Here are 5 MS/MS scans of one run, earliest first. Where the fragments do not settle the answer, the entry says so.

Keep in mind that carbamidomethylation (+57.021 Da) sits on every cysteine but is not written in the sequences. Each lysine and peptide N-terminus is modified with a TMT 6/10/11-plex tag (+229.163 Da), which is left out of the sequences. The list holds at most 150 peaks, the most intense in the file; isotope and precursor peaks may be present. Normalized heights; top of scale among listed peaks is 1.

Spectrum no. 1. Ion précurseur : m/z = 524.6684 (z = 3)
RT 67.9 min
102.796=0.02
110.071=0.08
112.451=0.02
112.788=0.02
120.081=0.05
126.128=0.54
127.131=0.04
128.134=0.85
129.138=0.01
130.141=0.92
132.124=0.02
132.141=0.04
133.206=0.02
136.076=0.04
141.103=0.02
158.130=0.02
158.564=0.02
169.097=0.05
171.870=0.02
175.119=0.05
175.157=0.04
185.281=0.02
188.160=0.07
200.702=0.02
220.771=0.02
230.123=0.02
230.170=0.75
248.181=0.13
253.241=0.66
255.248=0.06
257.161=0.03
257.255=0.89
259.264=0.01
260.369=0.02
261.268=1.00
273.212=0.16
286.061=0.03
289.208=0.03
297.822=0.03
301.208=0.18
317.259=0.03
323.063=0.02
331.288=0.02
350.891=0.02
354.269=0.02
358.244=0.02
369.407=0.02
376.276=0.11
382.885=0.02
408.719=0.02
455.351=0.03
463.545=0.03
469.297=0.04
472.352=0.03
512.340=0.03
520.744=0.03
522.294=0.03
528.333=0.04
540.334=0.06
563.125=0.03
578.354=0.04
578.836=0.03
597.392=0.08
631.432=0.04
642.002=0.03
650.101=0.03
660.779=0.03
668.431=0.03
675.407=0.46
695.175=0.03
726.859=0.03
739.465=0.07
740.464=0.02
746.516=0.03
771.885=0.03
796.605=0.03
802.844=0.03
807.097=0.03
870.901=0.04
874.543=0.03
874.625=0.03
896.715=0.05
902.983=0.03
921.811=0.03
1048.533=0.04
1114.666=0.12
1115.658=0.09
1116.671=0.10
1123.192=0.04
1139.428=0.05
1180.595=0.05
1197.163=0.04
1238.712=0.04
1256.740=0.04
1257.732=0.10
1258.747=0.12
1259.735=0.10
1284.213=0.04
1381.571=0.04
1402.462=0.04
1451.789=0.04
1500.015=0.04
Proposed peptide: APAAKPAMK, probability 0.85
Fragment ions: 130.141 (tag reporter), 128.134 (tag reporter), 230.170 (tag ion), 126.128 (tag reporter), 675.407 (y4), 301.208 (b1), 273.212 (a1), 376.276 (y1), 540.334 (b4), 469.297 (b3), 578.354 (y3), 127.131 (tag reporter), 512.340 (a4), 129.138 (tag reporter)

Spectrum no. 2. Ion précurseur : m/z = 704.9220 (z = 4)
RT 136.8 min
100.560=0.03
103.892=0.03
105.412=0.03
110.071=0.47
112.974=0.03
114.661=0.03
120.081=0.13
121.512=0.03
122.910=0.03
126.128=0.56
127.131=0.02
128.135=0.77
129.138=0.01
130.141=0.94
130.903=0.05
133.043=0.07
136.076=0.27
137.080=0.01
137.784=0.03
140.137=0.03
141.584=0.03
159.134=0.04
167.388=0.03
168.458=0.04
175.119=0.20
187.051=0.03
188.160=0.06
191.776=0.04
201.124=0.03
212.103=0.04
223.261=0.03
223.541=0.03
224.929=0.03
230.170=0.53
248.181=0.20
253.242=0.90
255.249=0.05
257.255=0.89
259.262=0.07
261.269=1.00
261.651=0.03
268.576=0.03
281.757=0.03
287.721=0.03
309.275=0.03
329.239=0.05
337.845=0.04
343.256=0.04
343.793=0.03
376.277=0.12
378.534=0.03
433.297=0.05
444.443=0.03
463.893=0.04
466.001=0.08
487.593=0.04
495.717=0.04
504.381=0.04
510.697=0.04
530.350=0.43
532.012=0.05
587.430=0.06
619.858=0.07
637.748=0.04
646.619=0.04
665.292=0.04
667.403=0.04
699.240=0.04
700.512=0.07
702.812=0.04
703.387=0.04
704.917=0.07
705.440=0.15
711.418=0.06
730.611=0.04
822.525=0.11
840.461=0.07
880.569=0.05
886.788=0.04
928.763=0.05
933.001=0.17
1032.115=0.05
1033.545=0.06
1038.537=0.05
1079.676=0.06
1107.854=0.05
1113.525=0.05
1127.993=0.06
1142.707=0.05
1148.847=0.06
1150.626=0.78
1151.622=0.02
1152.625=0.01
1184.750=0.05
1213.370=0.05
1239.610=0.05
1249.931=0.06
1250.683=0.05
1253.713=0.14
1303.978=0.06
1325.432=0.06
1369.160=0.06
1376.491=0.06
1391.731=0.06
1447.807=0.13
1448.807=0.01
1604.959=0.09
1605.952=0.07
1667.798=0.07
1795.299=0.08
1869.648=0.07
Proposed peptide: KLPSQEAPKPNVELFYLR, probability 0.60
Fragment ions: 130.141 (tag reporter), 1150.626 (y9), 128.135 (tag reporter), 126.128 (tag reporter), 230.170 (tag ion), 136.076 (Y immonium), 175.119 (y1), 120.081 (F immonium), 700.512 (b2), 704.917 (precursor^4), 840.461 (y6), 587.430 (b1), 711.418 (y5), 1151.622 (y9 isotope), 127.131 (tag reporter), 1152.625 (y9 2nd isotope), 129.138 (tag reporter), 137.080 (Y immonium isotope)

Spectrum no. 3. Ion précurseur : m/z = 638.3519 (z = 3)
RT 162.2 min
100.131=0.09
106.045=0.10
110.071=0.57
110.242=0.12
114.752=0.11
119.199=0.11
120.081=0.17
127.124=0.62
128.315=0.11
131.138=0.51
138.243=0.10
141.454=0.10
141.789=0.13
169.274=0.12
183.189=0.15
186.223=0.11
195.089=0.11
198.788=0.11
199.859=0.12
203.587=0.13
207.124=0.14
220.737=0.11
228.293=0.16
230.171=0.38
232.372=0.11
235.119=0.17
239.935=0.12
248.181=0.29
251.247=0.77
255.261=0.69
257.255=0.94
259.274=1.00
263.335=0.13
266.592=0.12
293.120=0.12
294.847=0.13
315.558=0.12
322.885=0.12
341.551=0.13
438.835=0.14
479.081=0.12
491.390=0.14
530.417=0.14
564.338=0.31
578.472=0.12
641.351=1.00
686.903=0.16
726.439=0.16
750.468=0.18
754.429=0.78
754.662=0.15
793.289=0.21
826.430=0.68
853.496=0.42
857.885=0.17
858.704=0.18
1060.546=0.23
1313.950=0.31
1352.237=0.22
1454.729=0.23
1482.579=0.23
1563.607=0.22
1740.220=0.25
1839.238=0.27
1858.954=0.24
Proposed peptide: FYTLVPHDFGMK, probability 0.60
Fragment ions: 641.351 (b3), 754.429 (b4), 826.430 (y5), 127.124 (tag reporter), 110.071 (H immonium), 131.138 (tag reporter), 853.496 (b5), 230.171 (tag ion), 564.338 (y3), 1060.546 (y7), 120.081 (F immonium), 726.439 (a4)

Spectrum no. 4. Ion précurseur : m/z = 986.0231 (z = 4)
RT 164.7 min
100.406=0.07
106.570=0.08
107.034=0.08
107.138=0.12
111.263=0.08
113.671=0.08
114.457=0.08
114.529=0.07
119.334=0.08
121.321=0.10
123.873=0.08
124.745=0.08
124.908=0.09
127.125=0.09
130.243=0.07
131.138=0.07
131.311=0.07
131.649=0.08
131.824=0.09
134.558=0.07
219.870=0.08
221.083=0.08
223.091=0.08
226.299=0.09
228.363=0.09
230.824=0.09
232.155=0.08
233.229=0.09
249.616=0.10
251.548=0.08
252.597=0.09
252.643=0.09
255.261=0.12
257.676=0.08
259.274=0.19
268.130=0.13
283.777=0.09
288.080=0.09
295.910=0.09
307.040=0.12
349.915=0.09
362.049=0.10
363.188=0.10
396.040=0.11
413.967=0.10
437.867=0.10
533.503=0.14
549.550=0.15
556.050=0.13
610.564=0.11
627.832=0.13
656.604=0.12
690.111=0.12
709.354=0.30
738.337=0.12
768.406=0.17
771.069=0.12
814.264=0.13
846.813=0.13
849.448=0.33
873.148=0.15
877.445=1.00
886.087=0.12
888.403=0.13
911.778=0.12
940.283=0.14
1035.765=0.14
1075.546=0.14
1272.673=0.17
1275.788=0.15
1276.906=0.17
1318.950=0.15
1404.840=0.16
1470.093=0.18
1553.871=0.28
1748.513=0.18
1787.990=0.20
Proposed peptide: VYCGPAPTCTVTTASLASAHIDYTTKPAIIFR, probability 0.60
Fragment ions: 877.445 (b6), 849.448 (a6), 709.354 (b4), 1553.871 (y11), 1275.788 (y9), 1075.546 (b8), 127.125 (tag reporter), 131.138 (tag reporter)

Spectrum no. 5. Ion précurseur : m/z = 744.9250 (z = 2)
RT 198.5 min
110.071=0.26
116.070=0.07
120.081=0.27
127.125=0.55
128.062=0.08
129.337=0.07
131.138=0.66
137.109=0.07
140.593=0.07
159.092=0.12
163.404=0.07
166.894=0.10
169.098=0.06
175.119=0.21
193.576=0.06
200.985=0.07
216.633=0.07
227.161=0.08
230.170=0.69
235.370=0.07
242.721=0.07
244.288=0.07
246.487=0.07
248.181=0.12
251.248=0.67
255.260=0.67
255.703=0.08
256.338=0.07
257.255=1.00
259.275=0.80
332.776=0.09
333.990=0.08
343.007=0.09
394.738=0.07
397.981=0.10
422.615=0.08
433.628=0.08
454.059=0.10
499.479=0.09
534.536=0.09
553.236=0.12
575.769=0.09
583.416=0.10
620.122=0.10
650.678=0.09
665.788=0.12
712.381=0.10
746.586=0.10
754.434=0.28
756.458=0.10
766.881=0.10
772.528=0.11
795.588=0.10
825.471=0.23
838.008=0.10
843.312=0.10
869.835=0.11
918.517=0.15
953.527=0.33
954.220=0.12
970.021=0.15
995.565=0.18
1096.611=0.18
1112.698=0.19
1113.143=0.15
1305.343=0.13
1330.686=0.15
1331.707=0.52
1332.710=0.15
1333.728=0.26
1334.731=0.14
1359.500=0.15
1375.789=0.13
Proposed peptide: YTFIAQLFTR, probability 0.85
Fragment ions: 230.170 (tag ion), 131.138 (tag reporter), 127.125 (tag reporter), 953.527 (b6), 754.434 (b4), 120.081 (F immonium), 825.471 (b5), 175.119 (y1), 1096.611 (y9), 995.565 (y8)

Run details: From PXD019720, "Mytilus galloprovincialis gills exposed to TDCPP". In terms of species, the sample is from Mytilus galloprovincialis. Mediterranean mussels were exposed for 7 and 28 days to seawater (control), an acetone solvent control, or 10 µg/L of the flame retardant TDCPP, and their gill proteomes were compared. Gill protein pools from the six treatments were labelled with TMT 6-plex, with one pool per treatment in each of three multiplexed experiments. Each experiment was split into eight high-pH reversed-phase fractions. Sample details: run type: fraction series; material: gills; mixed conditions: control, solvent control (acetone) and TDCPP 10 µg/L at 7 and 28 days; extract: high pH reversed-phase peptide fraction; fraction: fraction 8. Digestion enzyme: trypsin. Mass spectrometer: LTQ Orbitrap Elite.